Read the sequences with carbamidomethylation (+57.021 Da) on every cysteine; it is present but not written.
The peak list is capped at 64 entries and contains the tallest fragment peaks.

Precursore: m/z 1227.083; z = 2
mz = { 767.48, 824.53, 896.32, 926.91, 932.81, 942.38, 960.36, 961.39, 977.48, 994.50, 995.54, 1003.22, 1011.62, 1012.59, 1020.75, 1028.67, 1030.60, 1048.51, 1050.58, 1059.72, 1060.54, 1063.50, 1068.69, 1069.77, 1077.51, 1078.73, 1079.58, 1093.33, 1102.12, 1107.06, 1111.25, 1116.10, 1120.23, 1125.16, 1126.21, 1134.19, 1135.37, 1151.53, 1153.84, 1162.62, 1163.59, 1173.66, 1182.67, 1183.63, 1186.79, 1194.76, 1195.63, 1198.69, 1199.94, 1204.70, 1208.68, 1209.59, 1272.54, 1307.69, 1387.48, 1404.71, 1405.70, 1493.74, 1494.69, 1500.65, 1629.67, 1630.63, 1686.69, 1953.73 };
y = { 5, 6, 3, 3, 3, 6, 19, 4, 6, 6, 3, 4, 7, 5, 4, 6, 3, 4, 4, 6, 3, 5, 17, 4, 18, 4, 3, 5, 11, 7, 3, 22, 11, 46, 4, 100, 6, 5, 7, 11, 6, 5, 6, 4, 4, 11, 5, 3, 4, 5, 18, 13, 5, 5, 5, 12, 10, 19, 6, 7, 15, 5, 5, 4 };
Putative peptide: GHM(ox)DLSSSEPSQDIEGPGLSILPA 0.99
PTMs: oxidation on M3; Theoretical neutral mass: 2452.1428 Da; Explained intensity: 51%; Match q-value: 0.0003
Peak assignments:
  767.48 y8
  824.53 y9
  942.38 b9-H2O
  960.36 b9
  961.39 b9 M+1
  1048.51 y11-H2O
  1068.69 b21-H2O++
  1077.51 b21++
  1125.16 b22-H2O++
  1134.19 b22++
  1198.69 y23++
  1272.54 b12
  1387.48 b13
  1493.74 y15
  1494.69 y15 M+1
  1500.65 b14
  1629.67 b15
  1630.63 b15 M+1
  1686.69 b16
  1953.73 b19

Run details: The sample: run type: standard; material: synthetic tryptic peptide pool. Tandem mass spectra were obtained on Orbitrap Fusion ETD by means of CID fragmentation. Expect fragment mass errors of up to 0.5 m/z. Source: synthetic peptides.